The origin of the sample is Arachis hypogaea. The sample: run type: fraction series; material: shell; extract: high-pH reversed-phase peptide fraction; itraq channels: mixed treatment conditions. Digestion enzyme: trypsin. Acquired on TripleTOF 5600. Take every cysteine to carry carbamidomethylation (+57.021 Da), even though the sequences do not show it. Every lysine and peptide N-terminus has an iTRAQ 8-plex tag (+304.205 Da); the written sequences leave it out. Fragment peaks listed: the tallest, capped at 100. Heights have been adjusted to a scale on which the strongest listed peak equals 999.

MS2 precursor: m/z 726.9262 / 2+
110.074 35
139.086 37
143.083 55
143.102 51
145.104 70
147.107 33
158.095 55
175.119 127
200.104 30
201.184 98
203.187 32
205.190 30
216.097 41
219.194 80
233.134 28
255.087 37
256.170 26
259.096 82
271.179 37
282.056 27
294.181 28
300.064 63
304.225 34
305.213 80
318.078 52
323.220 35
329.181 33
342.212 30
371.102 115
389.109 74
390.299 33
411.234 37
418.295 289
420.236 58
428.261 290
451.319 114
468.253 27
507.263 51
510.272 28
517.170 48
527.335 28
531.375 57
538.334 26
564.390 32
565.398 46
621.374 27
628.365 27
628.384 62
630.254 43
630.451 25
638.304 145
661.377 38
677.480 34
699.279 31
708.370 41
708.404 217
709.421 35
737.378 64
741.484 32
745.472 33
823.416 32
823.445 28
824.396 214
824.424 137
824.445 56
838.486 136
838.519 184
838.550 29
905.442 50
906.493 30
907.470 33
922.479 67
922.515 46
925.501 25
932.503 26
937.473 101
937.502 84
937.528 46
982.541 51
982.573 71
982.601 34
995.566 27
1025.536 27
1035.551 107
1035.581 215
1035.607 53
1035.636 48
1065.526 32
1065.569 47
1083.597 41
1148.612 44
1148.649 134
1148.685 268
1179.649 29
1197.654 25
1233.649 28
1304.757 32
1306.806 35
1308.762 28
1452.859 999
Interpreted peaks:
m/z 175.119: y1
m/z 621.374: y5
m/z 708.404: y6
m/z 823.445: y7
m/z 922.515: y8
m/z 1035.581: y9
m/z 418.295: b1
m/z 531.375: b2
m/z 630.451: b3
m/z 745.472: b4
m/z 995.566: b6
m/z 158.095: y1-NH3
m/z 271.179: y2-NH3
m/z 342.212: y3-NH3
m/z 390.299: a1
m/z 305.213: cleaved tag
Potential peptides:
- ILVDSYVALR 0.99
Chemical formula: C60[13C]7H113N16[15N]O18
Calculated monoisotopic mass: 1451.8655 Da
Error: -19.0 ppm
Share of listed intensity explained: 18%
Backbone bonds with an ion: 7 of 9
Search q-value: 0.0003